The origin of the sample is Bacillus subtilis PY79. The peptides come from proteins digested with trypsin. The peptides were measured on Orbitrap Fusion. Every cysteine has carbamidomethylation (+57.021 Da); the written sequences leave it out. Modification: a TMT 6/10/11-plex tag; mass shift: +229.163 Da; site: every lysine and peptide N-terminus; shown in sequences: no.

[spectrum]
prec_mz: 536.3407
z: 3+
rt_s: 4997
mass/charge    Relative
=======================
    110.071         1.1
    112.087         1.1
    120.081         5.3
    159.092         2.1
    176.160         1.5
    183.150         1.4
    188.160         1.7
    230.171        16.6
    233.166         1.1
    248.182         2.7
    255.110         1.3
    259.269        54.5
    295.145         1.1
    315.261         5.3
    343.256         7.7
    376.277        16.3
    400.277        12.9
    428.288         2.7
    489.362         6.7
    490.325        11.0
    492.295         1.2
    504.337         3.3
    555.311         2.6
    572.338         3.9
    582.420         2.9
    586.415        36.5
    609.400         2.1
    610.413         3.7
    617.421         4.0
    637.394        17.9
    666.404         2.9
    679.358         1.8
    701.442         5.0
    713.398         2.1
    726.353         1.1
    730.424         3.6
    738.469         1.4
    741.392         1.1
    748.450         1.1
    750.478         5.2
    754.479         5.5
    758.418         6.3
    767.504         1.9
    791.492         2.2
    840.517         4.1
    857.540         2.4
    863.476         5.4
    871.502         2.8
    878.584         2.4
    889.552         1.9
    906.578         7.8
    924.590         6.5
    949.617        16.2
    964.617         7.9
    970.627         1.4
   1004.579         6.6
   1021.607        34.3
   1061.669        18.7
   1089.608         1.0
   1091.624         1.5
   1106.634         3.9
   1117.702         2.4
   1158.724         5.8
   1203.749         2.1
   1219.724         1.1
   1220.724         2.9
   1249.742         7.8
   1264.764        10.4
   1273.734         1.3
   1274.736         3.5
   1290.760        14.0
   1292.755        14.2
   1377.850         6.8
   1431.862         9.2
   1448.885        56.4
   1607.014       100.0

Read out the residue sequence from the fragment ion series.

The uncharged mass of the precursor at m/z 536.3407 (3+) is 1606.000 Da.

Series: y; read from: C-terminus; start: water plus a proton (19.018):
y1 376.277: +357.259 = K(+229.16)
y2 489.362: +113.085 = L/I
y3 586.415: +97.053 = P
y4 701.442: +115.027 = D
y5 857.540: +156.098 = R
y6 970.627: +113.087 = L/I
y7 1117.702: +147.075 = F
y8 1264.764: +147.062 = F
Delta (MH+ - last y): 342.24 = L/I with the terminal +229.16

Start at 1.007 (a proton) and follow the b series from the N-terminus:
b1 343.256: +342.249 = L/I with the terminal +229.16
b2 490.325: +147.069 = F
b3 637.394: +147.069 = F
b4 750.478: +113.084 = L/I
b5 906.578: +156.100 = R
b6 1021.607: +115.029 = D
Going from the last b ion to the whole peptide (MH+ minus water): 567.39 = a gap that this step does not resolve

Answer: the peptide is IFFIRDPLK, with calculated mass 1606.001 Da. The ladders do not distinguish L from I.

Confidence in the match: 99%
Ion assignments:
112.09 → immonium R-NH3
120.08 → immonium F
230.17 → intact tag
315.26 → a1
343.26 → b1
376.28 → y1
489.36 → y2
490.33 → b2
586.42 → y3
609.40 → a3
637.39 → b3
701.44 → y4
750.48 → b4
840.52 → y5-NH3
857.54 → y5
878.58 → a5
889.55 → b5-NH3
906.58 → b5
970.63 → y6
1004.58 → b6-NH3
1021.61 → b6
1117.70 → y7
1264.76 → y8
1607.01 → p